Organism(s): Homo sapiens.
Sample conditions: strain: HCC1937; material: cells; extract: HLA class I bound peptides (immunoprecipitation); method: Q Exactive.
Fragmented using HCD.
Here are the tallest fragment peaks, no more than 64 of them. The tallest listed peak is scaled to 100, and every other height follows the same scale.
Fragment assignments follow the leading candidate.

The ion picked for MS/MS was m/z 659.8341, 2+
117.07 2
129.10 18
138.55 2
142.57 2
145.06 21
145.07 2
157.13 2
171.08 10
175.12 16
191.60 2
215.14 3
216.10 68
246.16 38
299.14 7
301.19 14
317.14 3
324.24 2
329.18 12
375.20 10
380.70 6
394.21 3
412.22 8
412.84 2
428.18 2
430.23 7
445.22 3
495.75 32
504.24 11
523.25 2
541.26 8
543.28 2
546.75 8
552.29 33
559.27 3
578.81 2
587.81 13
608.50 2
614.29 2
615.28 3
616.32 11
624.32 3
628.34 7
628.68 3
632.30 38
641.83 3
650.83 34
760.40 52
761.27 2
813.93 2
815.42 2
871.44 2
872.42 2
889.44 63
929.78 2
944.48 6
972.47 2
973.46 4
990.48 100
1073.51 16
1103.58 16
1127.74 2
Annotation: y1 (175.12) | y2 (246.16) | y3 (375.20) | y4 (504.24) | y5 (632.30) | y6 (760.40) | y6^2+ (380.70) | y7 (889.44) | y7^2+ (445.22) | y8 (990.48) | y8^2+ (495.75) | y9 (1103.58) | y9^2+ (552.29) | y10^2+ (587.81) | y11^2+ (616.32) | b2 (145.06) | b3 (216.10) | b4 (329.18) | b5 (430.23) | b6 (559.27) | b8 (815.42) | b9 (944.48) | b10 (1073.51) | y5-H2O (614.29) | y7-NH3 (872.42) | y8-H2O (972.47) | y8-NH3 (973.46) | y9-H2O^2+ (543.28) | b5-H2O (412.22) | b6-H2O (541.26) | a2 (117.07) | a4 (301.19) | prec-H2O^2+ (650.83) | internal LT (215.14)
Sequence: SGALTEKQEEAR
Match probability: 99%
Modifications: none
Elemental formula: C53H91N17O22
Protein's organism: Homo sapiens
Precursor neutral mass: 1317.654 Da
Order taken from the database: none